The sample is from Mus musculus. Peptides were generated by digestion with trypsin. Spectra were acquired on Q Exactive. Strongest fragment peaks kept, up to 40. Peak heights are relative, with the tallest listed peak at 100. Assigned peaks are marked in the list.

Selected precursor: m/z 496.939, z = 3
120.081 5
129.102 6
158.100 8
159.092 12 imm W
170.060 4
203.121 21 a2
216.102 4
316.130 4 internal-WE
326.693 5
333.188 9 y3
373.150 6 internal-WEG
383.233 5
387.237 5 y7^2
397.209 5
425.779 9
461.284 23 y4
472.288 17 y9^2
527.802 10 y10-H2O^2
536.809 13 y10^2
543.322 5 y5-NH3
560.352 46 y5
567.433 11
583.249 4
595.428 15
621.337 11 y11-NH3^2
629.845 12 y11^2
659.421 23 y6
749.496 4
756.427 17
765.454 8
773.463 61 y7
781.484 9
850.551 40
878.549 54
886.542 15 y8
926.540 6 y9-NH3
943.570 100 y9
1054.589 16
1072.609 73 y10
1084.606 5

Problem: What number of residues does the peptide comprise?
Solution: The peptide is 13 residues long.

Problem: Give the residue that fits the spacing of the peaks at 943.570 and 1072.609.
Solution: Delta = 129.039; match: glutamate (E) (residue mass 129.043).

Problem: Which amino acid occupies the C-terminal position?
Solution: It is arginine (R).

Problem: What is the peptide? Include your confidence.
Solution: {"MVWEGLNVVKTGR": "confident"}

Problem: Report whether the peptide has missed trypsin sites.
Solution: 1 (after K10).